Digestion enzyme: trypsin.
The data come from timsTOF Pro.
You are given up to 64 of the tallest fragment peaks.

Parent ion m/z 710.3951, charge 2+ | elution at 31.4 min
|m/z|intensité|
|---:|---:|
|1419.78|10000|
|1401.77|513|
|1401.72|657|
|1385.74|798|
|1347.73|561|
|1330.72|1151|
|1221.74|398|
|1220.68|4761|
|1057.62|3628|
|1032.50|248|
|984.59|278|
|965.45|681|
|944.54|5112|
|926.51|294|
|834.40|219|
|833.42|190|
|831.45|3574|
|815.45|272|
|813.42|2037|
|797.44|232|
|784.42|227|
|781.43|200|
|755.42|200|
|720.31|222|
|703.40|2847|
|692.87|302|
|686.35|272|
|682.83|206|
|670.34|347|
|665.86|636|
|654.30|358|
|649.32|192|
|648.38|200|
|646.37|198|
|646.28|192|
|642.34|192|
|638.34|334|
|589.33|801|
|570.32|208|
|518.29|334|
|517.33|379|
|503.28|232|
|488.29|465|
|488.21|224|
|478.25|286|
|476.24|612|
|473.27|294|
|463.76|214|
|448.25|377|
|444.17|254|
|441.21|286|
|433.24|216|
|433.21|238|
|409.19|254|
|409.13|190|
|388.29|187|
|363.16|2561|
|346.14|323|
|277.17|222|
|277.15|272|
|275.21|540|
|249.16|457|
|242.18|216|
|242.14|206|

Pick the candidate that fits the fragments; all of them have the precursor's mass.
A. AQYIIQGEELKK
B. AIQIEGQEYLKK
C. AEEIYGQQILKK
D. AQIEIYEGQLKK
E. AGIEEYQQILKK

Which one? A, AQYIIQGEELKK.

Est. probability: 99%
Assigned peaks: y2 275.21, b3-NH3 346.14, b3 363.16, y3 388.29, b4 476.24, y4 517.33, int. QYII 518.29, b5 589.33, y5 646.37, y11-H2O²⁺ 665.86, y6 703.40, y7 831.45, y8 944.54, b9 1032.50, y9 1057.62, y10 1220.68, parent 1419.78